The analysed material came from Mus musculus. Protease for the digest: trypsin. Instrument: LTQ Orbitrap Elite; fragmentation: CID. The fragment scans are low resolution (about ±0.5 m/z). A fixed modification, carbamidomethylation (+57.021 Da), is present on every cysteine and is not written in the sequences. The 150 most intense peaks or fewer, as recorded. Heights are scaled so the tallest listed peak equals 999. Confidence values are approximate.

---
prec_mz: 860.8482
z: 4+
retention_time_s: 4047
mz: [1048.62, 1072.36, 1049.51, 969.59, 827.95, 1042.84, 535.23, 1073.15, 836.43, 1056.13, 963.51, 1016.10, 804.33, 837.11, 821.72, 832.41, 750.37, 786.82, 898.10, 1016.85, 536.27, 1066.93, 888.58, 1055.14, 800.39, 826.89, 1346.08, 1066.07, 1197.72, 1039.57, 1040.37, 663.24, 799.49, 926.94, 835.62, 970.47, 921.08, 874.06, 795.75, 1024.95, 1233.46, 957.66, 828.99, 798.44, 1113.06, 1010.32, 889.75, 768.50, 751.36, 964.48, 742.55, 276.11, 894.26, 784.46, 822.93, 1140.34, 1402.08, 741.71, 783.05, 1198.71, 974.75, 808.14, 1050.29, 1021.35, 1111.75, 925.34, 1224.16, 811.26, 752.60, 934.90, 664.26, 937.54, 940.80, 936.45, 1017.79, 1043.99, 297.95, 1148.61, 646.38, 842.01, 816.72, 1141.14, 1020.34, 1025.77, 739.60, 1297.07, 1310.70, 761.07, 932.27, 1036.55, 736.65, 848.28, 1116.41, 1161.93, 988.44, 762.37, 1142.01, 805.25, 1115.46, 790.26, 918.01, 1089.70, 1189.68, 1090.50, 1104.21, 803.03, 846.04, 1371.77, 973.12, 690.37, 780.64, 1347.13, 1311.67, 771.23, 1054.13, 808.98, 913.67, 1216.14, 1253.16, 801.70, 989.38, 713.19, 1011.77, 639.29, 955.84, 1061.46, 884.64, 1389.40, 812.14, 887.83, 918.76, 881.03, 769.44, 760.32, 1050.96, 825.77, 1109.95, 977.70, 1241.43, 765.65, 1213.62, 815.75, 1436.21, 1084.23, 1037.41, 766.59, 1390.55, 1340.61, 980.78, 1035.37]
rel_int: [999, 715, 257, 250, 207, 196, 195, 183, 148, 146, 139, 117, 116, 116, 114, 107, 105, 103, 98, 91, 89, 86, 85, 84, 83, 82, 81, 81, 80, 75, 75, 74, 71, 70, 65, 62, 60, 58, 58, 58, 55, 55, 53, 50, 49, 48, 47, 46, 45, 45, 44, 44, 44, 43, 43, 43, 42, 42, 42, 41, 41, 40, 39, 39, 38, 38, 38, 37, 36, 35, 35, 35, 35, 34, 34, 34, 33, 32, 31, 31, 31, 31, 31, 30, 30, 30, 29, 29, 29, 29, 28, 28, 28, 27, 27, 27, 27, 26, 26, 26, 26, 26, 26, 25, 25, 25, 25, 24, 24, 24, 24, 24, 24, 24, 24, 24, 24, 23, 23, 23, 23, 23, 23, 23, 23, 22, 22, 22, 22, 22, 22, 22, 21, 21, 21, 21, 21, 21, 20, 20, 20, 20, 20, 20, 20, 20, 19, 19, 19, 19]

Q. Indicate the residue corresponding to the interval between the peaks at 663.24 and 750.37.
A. The residue matching the gap of 87.13 is serine (S), residue mass 87.03.

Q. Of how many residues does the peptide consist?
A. Residues: 29.

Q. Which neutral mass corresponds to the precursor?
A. Result 3439.364 Da; calc: (m/z − 1.00728) × 4.

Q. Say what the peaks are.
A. y2 276.11, y5 535.23, y5 iso1 536.27, b6 639.29, y6 663.24, y6 iso1 664.26, y7 750.37, y7 iso1 751.36, y8-NH3 804.33, y8-NH3 iso1 805.25, parent-H3PO4++++ 836.43, b22+++ 898.10, y9 936.45, b24+++ or y16++ 969.59, y25+++ or y26-H3PO4+++ 1016.10, y26+++ or b17-H2O++ 1048.62, b27+++ 1056.13, b18-H3PO4++ 1066.07, y27+++ 1072.36, b22-H3PO4++ 1297.07, b23-H3PO4++ 1340.61, b22++ 1346.08

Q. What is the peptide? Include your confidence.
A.
1. LLAPEDVKQS(+79.97)PDEFCHS(+79.97)DFEDASQGSDTR (prob. 98%)